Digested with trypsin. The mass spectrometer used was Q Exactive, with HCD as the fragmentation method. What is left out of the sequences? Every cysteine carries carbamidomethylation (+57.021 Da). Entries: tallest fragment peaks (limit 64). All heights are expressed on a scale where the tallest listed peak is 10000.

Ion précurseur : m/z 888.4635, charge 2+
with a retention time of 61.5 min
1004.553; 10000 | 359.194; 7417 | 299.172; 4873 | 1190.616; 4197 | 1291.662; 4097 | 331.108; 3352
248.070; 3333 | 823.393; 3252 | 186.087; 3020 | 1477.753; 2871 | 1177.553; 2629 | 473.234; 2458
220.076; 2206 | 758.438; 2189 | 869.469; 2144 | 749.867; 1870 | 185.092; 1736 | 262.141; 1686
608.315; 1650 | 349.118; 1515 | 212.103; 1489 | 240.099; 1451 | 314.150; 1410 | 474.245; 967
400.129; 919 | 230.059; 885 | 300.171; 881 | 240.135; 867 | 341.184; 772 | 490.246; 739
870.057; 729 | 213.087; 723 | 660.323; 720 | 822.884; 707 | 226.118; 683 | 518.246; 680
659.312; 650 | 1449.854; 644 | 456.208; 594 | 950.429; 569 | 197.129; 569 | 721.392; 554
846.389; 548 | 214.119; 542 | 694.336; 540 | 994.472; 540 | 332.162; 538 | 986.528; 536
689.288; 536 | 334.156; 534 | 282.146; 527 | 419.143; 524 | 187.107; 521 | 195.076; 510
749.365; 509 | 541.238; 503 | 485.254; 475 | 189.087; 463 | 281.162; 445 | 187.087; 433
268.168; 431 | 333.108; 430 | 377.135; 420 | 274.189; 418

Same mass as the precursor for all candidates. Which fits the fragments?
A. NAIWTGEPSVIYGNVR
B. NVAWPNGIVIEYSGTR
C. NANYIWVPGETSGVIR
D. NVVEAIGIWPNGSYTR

A.

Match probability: 90%
Annotation: y2 = 274.189; y5 = 608.315; y6 = 721.392; y9 = 1004.553; y11 = 1190.616; y12 = 1291.662; y13 = 1477.753; b2 = 186.087; b3 = 299.172; b4 = 485.254; y9-H2O = 986.528; b3-H2O = 281.162; b3-NH3 = 282.146